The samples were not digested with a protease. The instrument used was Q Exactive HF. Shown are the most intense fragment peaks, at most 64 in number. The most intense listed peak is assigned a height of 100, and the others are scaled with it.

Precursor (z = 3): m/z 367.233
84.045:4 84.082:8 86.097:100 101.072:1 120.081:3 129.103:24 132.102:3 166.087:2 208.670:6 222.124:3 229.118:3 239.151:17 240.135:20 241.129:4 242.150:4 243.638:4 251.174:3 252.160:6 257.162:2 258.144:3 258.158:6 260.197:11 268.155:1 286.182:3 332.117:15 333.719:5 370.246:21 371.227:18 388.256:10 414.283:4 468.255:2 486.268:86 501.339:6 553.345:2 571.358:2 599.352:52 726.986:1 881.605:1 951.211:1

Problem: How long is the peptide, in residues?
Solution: 9 residues long.

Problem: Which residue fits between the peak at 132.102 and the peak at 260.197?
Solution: Gap of 128.095 observed, consistent with residue mass 128.095 for lysine (K).

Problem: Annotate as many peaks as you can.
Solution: 132.102 -> y(1) +L | 260.197 -> y(2) +K | 388.256 -> y(3) +Q | 501.339 -> y(4) +I | 251.174 -> y(4)^2 | 258.158 -> b(2) +TR | 486.268 -> b(4) +ID | 243.638 -> b(4)^2 | 599.352 -> b(5) +L | 370.246 -> y(3)-18 | 371.227 -> y(3)-17 | 241.129 -> b(2)-17 | 468.255 -> b(4)-18 | 571.358 -> a(5) | 229.118 -> int. ID | 242.150 -> int. IQ | 257.162 -> int. QK | 84.045 -> imm. Q-17 | 84.082 -> imm. K-17 | 86.097 -> imm. L/I | 101.072 -> imm. Q

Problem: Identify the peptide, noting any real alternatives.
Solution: TRIDLIQKL
Posterior probability: 99%
Competing matches: none close

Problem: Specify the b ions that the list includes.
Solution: b2, b4 and b5.